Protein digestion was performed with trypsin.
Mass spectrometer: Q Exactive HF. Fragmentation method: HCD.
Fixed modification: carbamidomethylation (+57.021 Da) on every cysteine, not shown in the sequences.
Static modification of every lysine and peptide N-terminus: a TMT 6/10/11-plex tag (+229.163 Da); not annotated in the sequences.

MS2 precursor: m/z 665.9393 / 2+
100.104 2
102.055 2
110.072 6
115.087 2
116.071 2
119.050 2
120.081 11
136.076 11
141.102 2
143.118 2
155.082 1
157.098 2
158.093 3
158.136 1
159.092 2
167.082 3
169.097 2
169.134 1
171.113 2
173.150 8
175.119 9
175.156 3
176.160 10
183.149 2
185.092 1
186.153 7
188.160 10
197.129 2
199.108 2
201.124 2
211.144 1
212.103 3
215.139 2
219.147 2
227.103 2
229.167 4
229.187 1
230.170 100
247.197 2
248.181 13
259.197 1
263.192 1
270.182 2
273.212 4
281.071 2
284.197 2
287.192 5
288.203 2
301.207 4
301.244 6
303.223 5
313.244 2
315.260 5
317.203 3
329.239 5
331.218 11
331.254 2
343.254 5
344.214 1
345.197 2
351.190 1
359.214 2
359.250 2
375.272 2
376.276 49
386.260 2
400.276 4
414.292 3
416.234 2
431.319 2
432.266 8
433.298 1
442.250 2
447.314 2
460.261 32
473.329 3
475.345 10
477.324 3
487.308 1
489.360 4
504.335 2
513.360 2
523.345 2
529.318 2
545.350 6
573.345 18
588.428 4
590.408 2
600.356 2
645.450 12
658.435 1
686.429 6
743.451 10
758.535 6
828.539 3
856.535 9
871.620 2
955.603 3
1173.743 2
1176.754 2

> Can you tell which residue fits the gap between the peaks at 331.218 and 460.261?
A difference of 129.043 is observed; it matches glutamate (E), residue mass 129.043.

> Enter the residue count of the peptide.
Residues: 8.

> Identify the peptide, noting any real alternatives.
1. TEILGLVK (prob. 99%)

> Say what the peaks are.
{"immonium E": 102.055, "cleaved tag": 230.170, "internal-GLV": 270.182, "internal-ILG": 284.197, "a1": 303.223, "b1": 331.218, "y1-NH3": 359.250, "y1": 376.276, "a2": 432.266, "b2-H2O": 442.250, "b2": 460.261, "y2": 475.345, "a3": 545.350, "b3": 573.345, "y3": 588.428, "y4": 645.450, "a4": 658.435, "b4": 686.429, "b5": 743.451, "y5": 758.535, "a6": 828.539, "b6": 856.535, "y6": 871.620, "b7": 955.603}

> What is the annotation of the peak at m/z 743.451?
The annotation at m/z 743.451 is b5, which stands for the first 5 residues (TEILG), charge 1+.

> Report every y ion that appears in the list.
y1, y2, y3, y4, y5 and y6.

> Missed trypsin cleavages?
There are none.